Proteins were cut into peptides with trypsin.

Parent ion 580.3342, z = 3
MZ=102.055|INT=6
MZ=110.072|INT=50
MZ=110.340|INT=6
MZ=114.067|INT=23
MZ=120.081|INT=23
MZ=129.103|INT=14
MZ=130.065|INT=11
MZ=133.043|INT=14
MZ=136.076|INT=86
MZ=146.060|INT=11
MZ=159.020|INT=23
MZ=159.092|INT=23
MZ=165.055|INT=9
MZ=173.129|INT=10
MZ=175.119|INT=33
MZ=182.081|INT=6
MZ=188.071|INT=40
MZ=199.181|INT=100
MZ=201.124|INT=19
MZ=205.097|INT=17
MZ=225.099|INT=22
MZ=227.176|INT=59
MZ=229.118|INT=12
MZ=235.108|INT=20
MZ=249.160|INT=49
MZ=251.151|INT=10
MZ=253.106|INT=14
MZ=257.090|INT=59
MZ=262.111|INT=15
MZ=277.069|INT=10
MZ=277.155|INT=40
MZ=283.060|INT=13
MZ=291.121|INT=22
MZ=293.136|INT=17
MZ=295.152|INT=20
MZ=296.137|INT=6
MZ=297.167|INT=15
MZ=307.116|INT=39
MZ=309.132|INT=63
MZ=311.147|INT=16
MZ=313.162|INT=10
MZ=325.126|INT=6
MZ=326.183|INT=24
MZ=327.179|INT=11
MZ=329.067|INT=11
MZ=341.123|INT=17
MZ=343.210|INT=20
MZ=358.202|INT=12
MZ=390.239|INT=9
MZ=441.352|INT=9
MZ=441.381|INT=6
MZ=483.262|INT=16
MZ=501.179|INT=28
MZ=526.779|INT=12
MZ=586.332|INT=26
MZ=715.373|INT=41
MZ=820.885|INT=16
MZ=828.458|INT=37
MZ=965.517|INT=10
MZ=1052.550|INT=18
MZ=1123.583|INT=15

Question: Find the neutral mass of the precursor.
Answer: Applying (m/z − 1.00728) × 3 yields 1737.981 Da.

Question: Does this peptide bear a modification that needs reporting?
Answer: Nope.

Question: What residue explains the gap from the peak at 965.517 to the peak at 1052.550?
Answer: The step is 87.033; serine (S) has residue mass 87.032 and matches it.

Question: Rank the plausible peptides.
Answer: LLIYLASHLESGVPAR
Confidence: very strong

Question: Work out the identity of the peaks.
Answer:
mz,ion
102.055,Imm-E
110.072,Imm-H
136.076,Imm-Y
175.119,y1
199.181,a2
227.176,b2
296.137,internal ASH
326.183,y3-NH3
343.210,y3
390.239,internal LIY
483.262,y9++
526.779,y10++
586.332,y6
715.373,y7
828.458,y8
965.517,y9
1052.550,y10
1123.583,y11

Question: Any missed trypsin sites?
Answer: Missed cleavages: none.